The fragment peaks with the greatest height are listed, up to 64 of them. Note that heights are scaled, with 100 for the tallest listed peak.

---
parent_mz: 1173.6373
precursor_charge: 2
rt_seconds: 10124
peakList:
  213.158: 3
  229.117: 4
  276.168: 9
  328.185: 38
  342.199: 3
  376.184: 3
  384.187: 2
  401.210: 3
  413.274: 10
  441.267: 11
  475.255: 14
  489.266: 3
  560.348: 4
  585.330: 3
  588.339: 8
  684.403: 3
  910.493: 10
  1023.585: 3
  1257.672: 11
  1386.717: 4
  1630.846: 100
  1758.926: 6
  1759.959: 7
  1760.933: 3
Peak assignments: y3 = 401.21 | y5 = 585.33 | y6 = 684.40 | y8 = 910.49 | y9 = 1023.59 | y11 = 1257.67 | y12 = 1386.72 | y14 = 1630.85 | y15 = 1758.93 | b2 = 213.16 | b3 = 328.19 | b4 = 441.27 | b5 = 588.34 | y3-NH3 = 384.19 | a4 = 413.27 | LD internal = 229.12 | FK internal = 276.17 | LDL internal = 342.20 | DLF internal = 376.18 | LDLF internal = 489.27
Suggested sequence: VLDLFKPFESFLPEVIAPER (0.99)
Modifications: none | Molecular formula: C113H172N24O30 | Matched intensity: 90% | Bond coverage: 12 of 19 | Organism: Saccharomyces cerevisiae | Precursor neutral mass: 2345.260 Da

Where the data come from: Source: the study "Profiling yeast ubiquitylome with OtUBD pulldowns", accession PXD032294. Species: Saccharomyces cerevisiae. Experimental condition: material: whole cell lysate, affinity pulldown eluate; medium: YPD; time: mid-exponential phase. Proteins were proteolysed with trypsin. Spectra were acquired on Q Exactive.